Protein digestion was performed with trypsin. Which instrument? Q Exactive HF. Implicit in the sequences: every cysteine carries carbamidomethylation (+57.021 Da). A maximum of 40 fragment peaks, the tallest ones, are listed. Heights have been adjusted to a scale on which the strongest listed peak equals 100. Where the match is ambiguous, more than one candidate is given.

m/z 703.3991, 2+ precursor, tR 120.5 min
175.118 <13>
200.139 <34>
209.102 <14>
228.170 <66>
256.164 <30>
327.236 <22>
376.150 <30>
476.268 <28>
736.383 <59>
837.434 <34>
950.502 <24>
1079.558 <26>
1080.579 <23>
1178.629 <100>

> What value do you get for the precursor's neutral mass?
1404.784 Da, i.e. (m/z − 1.00728) × 2.

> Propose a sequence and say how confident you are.
VKVELTPYDLTK, 99%

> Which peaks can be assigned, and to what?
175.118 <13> ?
200.139 <34> ?
209.102 <14> ?
228.170 <66> b2
256.164 <30> ?
327.236 <22> b3
376.150 <30> internal PYD
476.268 <28> y4
736.383 <59> y6
837.434 <34> y7
950.502 <24> y8
1079.558 <26> y9
1080.579 <23> ?
1178.629 <100> y10

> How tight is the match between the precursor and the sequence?
By calculation the m/z is 703.4005, which means an error of -2.0 ppm.

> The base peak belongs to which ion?
It is y10 at m/z 1178.629: the last 10 residues (VELTPYDLTK), charge 1+.

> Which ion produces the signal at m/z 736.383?
m/z 736.383 is y6: the last 6 residues (PYDLTK), charge 1+.

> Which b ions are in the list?
b2 and b3.